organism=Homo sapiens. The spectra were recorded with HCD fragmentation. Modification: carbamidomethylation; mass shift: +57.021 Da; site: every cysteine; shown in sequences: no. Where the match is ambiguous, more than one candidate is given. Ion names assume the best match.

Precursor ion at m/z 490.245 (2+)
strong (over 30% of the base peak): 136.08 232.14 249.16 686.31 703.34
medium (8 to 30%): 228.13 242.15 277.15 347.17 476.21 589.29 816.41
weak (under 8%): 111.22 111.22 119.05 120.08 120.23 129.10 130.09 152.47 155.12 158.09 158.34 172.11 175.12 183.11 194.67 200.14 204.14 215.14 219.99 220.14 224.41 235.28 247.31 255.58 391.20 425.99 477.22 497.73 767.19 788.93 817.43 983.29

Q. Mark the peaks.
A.
- 175.12: y1
- 232.14: y2
- 347.17: y3
- 476.21: y4
- 589.29: y5
- 703.34: y6
- 816.41: y7
- 277.15: b2
- 391.20: b3
- 158.09: y1-NH3
- 686.31: y6-NH3
- 249.16: a2
- 200.14: int(LN-CO)
- 228.13: int(LN)
- 136.08: immonium Y

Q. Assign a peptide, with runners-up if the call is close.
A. YLNLEDGR
ID confidence: 99%

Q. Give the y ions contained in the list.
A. y1, y2, y3, y4, y5, y6 and y7.

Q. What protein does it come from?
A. TBC1 domain family member 7 (TBC1D7, Q9P0N9), residues 180 to 187.

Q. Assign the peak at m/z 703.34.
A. At m/z 703.34: y6, corresponding to the last 6 residues (NLEDGR), charge 1+.

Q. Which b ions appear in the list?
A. b2 and b3.